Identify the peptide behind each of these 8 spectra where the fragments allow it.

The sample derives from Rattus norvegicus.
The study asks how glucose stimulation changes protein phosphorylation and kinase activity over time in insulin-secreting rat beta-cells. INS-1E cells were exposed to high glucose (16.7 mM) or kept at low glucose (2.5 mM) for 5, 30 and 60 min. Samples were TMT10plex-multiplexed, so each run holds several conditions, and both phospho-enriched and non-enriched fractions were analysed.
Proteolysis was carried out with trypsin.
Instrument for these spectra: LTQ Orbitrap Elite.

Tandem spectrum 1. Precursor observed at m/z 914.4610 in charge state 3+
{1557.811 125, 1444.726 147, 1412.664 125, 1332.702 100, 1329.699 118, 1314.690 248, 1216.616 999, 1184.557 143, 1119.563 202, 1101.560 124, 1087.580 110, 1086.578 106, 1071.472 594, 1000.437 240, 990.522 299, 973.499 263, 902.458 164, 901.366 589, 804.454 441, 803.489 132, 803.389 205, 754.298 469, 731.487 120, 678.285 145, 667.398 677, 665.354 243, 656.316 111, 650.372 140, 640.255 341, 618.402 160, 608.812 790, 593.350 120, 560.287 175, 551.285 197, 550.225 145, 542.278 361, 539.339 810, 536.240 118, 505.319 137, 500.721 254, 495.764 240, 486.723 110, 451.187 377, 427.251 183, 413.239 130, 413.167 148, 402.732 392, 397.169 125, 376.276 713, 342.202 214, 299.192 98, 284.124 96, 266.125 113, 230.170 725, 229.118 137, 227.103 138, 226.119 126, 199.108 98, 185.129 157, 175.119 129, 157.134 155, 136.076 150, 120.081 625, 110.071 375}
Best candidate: not identified

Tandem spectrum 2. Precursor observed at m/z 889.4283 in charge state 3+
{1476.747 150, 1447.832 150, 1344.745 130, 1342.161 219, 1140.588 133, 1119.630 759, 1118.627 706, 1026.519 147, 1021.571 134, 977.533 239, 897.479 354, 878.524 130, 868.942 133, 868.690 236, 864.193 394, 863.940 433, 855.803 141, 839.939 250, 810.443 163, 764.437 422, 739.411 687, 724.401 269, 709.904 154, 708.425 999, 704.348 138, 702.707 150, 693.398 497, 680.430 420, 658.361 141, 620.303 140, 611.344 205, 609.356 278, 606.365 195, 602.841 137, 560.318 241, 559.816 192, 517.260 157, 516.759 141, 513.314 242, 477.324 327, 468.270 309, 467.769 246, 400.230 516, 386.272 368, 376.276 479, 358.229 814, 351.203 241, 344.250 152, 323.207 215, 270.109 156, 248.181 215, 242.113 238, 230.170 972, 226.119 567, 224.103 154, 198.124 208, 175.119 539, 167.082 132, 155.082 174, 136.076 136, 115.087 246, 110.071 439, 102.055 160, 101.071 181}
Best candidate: not identified

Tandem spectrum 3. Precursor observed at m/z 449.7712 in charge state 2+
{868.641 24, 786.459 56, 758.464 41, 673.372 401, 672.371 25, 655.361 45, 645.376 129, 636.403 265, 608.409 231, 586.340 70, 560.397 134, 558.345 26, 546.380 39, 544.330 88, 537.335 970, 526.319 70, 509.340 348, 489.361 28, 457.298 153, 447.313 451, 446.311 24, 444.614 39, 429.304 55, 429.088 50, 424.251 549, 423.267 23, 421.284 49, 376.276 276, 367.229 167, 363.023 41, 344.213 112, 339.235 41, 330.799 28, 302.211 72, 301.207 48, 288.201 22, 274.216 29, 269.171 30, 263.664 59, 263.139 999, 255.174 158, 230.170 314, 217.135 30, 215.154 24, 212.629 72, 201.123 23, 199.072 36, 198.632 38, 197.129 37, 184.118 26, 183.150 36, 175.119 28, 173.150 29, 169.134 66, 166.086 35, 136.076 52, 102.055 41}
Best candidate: none found

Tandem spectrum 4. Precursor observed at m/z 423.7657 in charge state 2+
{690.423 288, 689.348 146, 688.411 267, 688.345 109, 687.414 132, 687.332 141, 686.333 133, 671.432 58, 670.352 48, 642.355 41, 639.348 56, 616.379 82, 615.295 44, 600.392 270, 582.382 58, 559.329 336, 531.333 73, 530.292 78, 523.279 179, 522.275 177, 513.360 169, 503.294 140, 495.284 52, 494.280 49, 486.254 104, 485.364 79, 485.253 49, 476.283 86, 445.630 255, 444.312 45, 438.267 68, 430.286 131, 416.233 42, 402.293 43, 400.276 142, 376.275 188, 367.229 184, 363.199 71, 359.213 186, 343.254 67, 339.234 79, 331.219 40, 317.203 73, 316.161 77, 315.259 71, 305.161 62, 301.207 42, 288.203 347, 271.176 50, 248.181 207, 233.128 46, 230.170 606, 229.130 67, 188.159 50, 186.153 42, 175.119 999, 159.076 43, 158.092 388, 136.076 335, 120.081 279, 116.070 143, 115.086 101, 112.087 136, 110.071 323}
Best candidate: unassigned

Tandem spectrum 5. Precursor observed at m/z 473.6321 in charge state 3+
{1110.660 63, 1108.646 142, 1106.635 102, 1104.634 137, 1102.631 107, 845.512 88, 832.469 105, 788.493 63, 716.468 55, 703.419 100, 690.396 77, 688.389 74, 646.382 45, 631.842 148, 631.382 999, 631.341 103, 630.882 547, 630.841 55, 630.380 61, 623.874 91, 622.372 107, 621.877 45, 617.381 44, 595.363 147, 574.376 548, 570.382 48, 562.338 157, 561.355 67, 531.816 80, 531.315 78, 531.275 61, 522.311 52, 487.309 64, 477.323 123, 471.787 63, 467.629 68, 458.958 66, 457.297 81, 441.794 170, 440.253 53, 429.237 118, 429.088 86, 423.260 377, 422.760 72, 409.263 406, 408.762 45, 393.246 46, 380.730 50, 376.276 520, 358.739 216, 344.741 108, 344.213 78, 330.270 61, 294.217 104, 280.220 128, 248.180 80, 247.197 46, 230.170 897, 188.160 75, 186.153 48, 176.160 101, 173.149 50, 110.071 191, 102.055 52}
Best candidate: no reliable match

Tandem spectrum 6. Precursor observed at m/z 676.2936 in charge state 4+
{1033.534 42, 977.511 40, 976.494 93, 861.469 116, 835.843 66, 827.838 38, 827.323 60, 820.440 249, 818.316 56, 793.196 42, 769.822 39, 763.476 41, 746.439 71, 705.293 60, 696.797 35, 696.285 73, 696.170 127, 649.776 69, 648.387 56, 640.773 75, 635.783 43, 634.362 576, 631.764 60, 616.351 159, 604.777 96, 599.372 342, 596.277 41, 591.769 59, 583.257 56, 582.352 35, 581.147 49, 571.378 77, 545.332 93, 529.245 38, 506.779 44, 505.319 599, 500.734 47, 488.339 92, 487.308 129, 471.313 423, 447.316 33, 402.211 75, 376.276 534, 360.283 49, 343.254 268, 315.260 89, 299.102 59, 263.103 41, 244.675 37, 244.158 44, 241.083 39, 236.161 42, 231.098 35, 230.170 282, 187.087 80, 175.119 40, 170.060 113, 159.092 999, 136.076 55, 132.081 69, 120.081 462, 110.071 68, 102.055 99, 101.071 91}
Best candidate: not identified

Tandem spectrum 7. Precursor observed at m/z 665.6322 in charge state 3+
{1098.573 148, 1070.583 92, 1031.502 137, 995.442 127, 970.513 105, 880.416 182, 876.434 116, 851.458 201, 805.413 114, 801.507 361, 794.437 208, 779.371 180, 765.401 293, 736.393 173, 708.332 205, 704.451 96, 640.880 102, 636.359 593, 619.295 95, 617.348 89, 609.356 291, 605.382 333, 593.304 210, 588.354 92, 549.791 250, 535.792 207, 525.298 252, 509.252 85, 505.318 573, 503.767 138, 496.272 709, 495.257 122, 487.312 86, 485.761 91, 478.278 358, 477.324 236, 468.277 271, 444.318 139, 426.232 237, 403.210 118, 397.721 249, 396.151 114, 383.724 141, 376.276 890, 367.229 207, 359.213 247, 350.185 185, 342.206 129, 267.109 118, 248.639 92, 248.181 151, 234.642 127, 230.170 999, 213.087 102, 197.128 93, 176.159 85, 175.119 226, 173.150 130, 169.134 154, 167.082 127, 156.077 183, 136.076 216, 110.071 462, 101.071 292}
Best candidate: no reliable match

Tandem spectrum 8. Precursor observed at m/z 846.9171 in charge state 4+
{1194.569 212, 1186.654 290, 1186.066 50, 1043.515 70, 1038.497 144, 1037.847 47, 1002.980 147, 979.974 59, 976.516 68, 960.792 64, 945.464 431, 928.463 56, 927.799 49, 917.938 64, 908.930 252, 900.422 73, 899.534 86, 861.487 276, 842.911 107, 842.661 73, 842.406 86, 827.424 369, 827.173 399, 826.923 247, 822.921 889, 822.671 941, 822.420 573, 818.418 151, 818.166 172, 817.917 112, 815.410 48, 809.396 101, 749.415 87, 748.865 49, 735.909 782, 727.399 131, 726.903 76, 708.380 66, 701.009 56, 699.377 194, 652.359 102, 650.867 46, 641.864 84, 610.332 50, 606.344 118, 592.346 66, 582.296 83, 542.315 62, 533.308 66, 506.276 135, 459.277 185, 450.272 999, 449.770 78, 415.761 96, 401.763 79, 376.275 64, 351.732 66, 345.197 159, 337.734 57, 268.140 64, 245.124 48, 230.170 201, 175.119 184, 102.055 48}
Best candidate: (tmt)-DK(tmt)QS(ph)PSQANGC(cam)SDQRPIDILEMLSR with an M+1 precursor
Estimated confidence: good, 90%
Other candidates: none close
Modifications: a TMT 6/10/11-plex tag on the N-terminus, a TMT 6/10/11-plex tag on K2, phosphorylation on S4 and carbamidomethylation on C11
Order not shown by the fragments: S4-N9, G10-D13, Q14-R15, P16-I17, I19-E21, M22-S24
Identified fragments:
175.12 y(1)
506.28 y(4)
861.49 y(7)
976.52 y(8)
1186.65 y(10)
735.91 y(12)++
945.46 y(16)++
345.20 b(1)
351.73 b(2)++
415.76 b(3)++
245.12 y(2)-NH3
726.90 y(12)-H2O++
899.53 b(4)-H3PO4
450.27 b(4)-H3PO4++
542.32 b(6)-H3PO4++
582.30 b(6)-H2O++
606.34 b(7)-H3PO4++
641.86 b(8)-H3PO4++
727.40 b(10)-H3PO4++
842.41 p-NH3++++
102.06 immonium E
230.17 whole tag
842.66 p-NH3++++ isotope
842.91 p-NH3++++ 2nd isotope